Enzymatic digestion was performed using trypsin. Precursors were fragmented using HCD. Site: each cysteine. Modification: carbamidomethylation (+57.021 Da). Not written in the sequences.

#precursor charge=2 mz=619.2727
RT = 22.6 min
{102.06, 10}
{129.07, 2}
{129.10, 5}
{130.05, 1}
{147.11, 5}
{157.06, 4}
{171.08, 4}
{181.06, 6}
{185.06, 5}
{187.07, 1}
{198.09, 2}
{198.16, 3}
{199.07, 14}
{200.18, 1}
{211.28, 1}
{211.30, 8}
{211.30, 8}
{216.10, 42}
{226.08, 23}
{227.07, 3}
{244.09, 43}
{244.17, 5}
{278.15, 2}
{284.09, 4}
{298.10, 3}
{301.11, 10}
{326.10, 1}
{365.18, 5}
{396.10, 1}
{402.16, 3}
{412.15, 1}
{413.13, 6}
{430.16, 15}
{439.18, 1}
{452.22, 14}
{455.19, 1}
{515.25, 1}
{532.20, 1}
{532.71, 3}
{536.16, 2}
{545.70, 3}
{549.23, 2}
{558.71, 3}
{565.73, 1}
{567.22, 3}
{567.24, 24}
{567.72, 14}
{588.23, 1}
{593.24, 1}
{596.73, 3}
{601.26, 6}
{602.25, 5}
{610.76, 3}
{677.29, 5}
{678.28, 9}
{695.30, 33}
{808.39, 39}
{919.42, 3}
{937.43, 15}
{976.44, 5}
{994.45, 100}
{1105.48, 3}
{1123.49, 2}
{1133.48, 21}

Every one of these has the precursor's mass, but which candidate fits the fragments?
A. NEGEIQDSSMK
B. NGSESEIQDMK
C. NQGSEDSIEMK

A fits best. b and y ions matched to peaks: 13 for A, 3 for B and 3 for C.

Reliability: 0.99
Peak labels:
102.06,immonium E
129.10,y1-H2O
147.11,y1
187.07,EG internal
216.10,a2
226.08,b2-H2O
227.07,b2-NH3
244.09,b2
278.15,y2
284.09,b3-NH3
301.11,b3
365.18,y3
402.16,a4
412.15,b4-H2O
413.13,b4-NH3
430.16,b4
452.22,y4
549.23,y5-H2O
567.24,y5
610.76,precursor-NH3++
677.29,y6-H2O
678.28,y6-NH3
695.30,y6
808.39,y7
919.42,y8-H2O
937.43,y8
976.44,y9-H2O
994.45,y9
1105.48,y10-H2O
1123.49,y10